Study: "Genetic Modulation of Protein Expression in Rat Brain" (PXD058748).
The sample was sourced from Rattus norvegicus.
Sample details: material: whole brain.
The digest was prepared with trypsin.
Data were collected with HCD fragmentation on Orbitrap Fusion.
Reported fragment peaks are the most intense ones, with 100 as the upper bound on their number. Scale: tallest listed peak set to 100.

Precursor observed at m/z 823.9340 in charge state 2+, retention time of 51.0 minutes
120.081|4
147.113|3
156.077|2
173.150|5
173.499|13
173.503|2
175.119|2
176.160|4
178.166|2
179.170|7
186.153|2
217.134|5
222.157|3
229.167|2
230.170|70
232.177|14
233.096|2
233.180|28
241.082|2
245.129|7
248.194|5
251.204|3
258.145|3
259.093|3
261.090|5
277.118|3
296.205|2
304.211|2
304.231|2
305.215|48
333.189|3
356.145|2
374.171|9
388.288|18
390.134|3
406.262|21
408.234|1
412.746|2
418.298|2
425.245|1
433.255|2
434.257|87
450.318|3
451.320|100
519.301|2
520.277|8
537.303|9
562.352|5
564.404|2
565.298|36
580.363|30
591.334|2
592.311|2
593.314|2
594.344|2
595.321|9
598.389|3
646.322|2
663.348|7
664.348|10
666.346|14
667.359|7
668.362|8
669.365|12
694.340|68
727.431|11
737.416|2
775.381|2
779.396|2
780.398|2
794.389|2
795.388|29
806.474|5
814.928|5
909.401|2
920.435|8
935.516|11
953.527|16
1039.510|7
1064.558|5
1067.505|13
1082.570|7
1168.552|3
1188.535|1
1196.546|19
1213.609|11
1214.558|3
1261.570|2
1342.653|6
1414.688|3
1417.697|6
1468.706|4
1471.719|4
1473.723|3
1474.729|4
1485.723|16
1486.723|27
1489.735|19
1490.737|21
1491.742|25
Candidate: (+304.21)-EMEEPFEK(+304.21)
ID confidence: 0.99
Other possibilities: none close
Elemental formula: C61[13C]14H117N11[15N]4O23S
Theoretical neutral mass: 1645.8519 Da
Precursor error: +1.0 ppm
Share of listed intensity explained: 55%
Protein match: Adenylosuccinate lyase (Adsl, A6HSY1)
Residues: 277-284
Taxon: Rattus norvegicus
Order taken from the database: none
Explained peaks: imm. F = 120.081; PF-CO internal = 217.134; ME-CO internal = 233.096; EE-H2O internal = 241.082; PF internal = 245.129; EE internal = 259.093; ME internal = 261.090; FE internal = 277.118; intact tag = 305.215; EEP internal = 356.145; EPF internal = 374.171; MEE internal = 390.134; a1 = 406.262; y4²⁺ = 412.746; b1 = 434.257; y1 = 451.320; a2 = 537.303; y2-H2O = 562.352; b2 = 565.298; y2 = 580.363; a3 = 666.346; b3 = 694.340; y3 = 727.431; y4-H2O = 806.474; p-H2O²⁺ = 814.928; b5 = 920.435; y5-H2O = 935.516; y5 = 953.527; a6 = 1039.510; y6-H2O = 1064.558; b6 = 1067.505; y6 = 1082.570; a7 = 1168.552; b7 = 1196.546; y7 = 1213.609